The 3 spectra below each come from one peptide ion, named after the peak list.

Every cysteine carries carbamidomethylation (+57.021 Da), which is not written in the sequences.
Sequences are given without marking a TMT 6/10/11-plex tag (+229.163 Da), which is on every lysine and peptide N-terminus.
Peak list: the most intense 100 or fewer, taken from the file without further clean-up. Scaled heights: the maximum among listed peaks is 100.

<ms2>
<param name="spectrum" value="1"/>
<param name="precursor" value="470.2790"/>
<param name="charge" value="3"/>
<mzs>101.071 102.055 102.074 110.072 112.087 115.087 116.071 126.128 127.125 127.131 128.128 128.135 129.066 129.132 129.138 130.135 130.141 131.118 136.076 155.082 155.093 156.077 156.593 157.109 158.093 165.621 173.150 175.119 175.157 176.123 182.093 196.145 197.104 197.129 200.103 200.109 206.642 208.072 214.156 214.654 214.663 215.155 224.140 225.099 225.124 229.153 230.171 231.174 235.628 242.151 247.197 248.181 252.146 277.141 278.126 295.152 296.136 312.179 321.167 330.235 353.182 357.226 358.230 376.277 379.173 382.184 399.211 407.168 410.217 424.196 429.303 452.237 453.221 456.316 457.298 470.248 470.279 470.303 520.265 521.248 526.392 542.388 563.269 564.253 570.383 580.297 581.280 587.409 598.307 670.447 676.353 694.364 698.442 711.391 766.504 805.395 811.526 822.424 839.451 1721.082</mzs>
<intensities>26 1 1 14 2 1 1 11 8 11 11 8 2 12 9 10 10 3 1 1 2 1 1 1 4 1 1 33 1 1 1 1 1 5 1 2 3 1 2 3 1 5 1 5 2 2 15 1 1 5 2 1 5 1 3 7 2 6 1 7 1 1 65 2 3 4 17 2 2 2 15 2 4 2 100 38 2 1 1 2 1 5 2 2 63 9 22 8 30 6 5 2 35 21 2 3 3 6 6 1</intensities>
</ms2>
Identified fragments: y_1 = 175.119, y_2 = 312.179, y_2++ = 156.593, y_3 = 399.211, y_3++ = 200.109, y_4++ = 235.628, y_5 = 598.307, y_6 = 711.391, y_7 = 839.451, b_1 = 358.230, b_2 = 457.298, b_3 = 570.383, b_4 = 698.442, b_5 = 811.526, y_1-H2O = 157.109, y_1-NH3 = 158.093, y_2-NH3 = 295.152, y_3-NH3 = 382.184, y_4-H2O = 452.237, y_4-NH3 = 453.221, y_5-H2O = 580.297, y_5-NH3 = 581.280, y_6-NH3 = 694.364, y_7-NH3 = 822.424, a_1 = 330.235, a_2 = 429.303, a_3 = 542.388, a_4 = 670.447, prec+++ = 470.279, int SH-CO = 197.104, int QA = 200.103, int LQ-CO = 214.156, int SH = 225.099, int LQ = 242.151, int ASH-H2O = 278.126, int ASH = 296.136, int QASH = 424.196, imm(Q) = 101.071, imm(H) = 110.072, imm(R-NH3) = 112.087, tag ion = 230.171, tag reporter = 126.128, tag reporter = 127.125, tag reporter = 127.131, tag reporter = 128.128, tag reporter = 128.135, tag reporter = 129.132, tag reporter = 129.138, tag reporter = 130.135, tag reporter = 130.141, imm(Q) M+1 = 102.074, y_1 M+1 = 176.123, tag ion M+1 = 231.174
Best match: QVLQLQASHR
Confidence: very strong, 99%
Other possibilities: nothing close
Precursor error: +0.2 ppm

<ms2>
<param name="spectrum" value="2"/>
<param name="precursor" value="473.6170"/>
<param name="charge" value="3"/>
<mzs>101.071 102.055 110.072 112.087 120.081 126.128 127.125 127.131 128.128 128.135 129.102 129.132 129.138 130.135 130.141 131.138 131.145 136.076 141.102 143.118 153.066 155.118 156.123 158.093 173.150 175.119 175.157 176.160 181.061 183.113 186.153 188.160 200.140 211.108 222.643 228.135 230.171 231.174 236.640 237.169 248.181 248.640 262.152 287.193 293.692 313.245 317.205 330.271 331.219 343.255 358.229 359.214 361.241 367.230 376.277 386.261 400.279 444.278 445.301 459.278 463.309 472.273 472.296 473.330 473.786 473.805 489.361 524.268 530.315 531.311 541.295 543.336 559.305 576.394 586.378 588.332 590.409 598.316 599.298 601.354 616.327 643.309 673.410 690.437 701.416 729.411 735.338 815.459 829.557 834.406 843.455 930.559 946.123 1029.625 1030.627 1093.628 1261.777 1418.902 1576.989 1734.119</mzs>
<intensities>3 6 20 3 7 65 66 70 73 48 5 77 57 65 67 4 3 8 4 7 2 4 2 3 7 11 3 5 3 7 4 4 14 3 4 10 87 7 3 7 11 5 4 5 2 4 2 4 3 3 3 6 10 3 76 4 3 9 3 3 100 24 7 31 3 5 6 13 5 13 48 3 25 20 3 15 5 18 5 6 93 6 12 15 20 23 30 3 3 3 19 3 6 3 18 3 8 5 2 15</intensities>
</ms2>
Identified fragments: y_1 = 376.277, y_2 = 463.309, y_3 = 576.394, y_4 = 690.437, y_8+++ = 359.214, b_1 = 287.193, b_4 = 559.305, b_5 = 616.327, b_6 = 729.411, b_7 = 843.455, y_2-H2O = 445.301, y_4-NH3 = 673.410, b_4-H2O = 541.295, b_5-H2O = 598.316, b_5-NH3 = 599.298, a_3 = 444.278, a_4 = 531.311, a_5 = 588.332, a_6 = 701.416, a_7 = 815.459, int LN-CO = 200.140, int LN = 228.135, imm(Q) = 101.071, tag ion = 230.171, tag reporter = 126.128, tag reporter = 127.125, tag reporter = 127.131, tag reporter = 128.128, tag reporter = 128.135, tag reporter = 129.132, tag reporter = 129.138, tag reporter = 130.135, tag reporter = 130.141, tag reporter = 131.138, tag reporter = 131.145, tag ion M+1 = 231.174
Best match: GGQSGLNLSK
Confidence: very strong, 99%
Other possibilities: nothing close
Precursor error: -0.2 ppm

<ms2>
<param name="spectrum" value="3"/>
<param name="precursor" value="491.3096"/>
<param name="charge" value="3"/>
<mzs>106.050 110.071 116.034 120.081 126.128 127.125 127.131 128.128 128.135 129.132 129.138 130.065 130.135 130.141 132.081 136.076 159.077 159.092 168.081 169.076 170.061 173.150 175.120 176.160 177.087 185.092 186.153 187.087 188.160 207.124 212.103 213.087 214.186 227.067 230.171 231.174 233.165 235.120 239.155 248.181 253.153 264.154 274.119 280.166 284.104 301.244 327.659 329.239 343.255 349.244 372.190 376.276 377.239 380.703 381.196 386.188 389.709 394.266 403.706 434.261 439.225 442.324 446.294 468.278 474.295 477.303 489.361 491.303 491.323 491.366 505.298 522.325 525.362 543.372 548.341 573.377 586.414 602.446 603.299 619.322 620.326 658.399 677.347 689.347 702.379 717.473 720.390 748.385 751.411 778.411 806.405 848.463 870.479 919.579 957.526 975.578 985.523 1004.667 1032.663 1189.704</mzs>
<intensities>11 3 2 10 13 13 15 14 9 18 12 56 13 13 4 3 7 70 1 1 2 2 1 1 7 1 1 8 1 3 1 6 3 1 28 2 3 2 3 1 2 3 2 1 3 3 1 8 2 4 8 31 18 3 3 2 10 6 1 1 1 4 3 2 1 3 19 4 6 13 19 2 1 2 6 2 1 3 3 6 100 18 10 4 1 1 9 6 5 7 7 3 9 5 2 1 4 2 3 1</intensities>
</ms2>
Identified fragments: y_1 = 376.276, y_2 = 489.361, y_3 = 602.446, y_4 = 717.473, b_1 = 329.239, b_2 = 442.324, b_3 = 543.372, b_4 = 658.399, b_6 = 870.479, b_3-H2O = 525.362, a_1 = 301.244, tag ion = 230.171, tag reporter = 126.128, tag reporter = 127.125, tag reporter = 127.131, tag reporter = 128.128, tag reporter = 128.135, tag reporter = 129.132, tag reporter = 129.138, tag reporter = 130.135, tag reporter = 130.141, tag ion M+1 = 231.174
Best match: VITDPDILK
Confidence: very strong, 99%
Other possibilities: nothing close
Precursor error: +0.4 ppm

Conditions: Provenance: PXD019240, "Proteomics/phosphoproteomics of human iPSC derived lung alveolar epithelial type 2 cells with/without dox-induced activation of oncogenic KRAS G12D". Sample: Homo sapiens. Proteolysis: trypsin. Run on Q Exactive HF-X. Processing: isotope clusters collapsed and converted to charge 1; other peaks left as measured.